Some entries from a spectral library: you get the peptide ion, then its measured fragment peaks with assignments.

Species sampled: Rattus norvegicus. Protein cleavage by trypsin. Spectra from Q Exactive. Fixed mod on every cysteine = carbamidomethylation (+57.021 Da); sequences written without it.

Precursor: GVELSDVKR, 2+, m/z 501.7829
70.066: 6
71.799: 9
71.802: 100
72.082: 6 [immonium V]
75.902: 3
84.081: 4 [immonium K-NH3]
86.097: 5 [immonium L/I]
96.768: 7
99.145: 3
129.102: 37 [a2]
130.066: 15
149.509: 5
157.098: 19 [b2]
175.120: 6 [y1]
204.843: 5
238.604: 3
286.141: 6 [b3]
414.729: 5 [b8++]
493.971: 4
604.340: 5 [y5]
717.412: 6
846.467: 6 [y7]
Probability correct: 99%

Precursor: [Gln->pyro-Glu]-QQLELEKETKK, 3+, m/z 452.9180
96.767: 13
98.224: 7
102.056: 14 [immonium E]
113.674: 8
124.172: 8
129.066: 48
129.102: 100 [y1-H2O]
130.087: 33 [y1-NH3]
147.113: 56 [y1]
150.119: 7
155.082: 13
173.092: 8
183.075: 11
185.619: 8
195.076: 12
197.128: 8
212.103: 9 [a2]
215.140: 39
215.857: 7
222.204: 7
227.102: 7
240.099: 36 [b2]
240.135: 27
243.134: 28
264.229: 8
270.147: 7
275.206: 9 [y2]
308.159: 26
308.195: 9 [y5-H2O++]
353.194: 8
372.719: 15 [y6-H2O++]
385.547: 64
406.804: 29
438.263: 41 [y7++]
439.256: 9
461.545: 7
481.271: 9
493.773: 41 [y8-H2O++]
502.780: 10 [y8++]
503.294: 14
526.749: 7
528.784: 11
529.293: 73
559.321: 26 [y9++]
571.340: 9
577.817: 16
744.427: 8 [y6-H2O]
875.521: 12 [y7]
971.539: 9
1300.274: 9
1355.740: 9
Probability correct: 98%